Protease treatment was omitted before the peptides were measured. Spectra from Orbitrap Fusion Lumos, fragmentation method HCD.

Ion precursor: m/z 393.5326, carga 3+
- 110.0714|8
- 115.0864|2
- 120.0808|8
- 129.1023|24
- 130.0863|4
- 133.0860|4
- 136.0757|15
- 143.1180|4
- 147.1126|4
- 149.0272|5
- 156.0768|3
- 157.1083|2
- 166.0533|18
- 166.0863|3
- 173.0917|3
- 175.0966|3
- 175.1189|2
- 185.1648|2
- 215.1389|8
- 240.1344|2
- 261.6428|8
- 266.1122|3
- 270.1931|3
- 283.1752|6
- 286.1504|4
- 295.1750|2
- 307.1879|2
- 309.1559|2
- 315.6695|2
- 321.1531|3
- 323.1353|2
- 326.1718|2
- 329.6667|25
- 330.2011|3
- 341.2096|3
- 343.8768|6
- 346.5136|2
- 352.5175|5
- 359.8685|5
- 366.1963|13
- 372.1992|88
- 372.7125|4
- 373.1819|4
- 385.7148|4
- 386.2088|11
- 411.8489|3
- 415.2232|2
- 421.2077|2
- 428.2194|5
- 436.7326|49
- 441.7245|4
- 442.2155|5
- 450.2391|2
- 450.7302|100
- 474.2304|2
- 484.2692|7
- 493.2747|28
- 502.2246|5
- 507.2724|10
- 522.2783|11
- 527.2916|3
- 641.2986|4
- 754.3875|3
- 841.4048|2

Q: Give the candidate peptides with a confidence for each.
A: RESERLELM[Oxidation] 99%

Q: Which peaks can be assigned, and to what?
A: [(166.0533, "y1"), (215.1389, "y2-CH4SO"), (286.1504, "b2"), (321.1531, "b5-NH3²⁺"), (329.6667, "b5²⁺"), (372.1992, "p-CH4SO³⁺"), (373.1819, "b3"), (386.2088, "b6²⁺"), (441.7245, "b7-H2O²⁺"), (442.2155, "b7-NH3²⁺"), (450.7302, "b7²⁺"), (474.2304, "a4"), (502.2246, "b4"), (507.2724, "b8²⁺"), (641.2986, "b5-NH3"), (754.3875, "b6-NH3")]

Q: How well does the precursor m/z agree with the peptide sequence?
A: The error is -0.1 ppm, given a calculated m/z of 393.5327.

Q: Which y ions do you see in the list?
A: y1.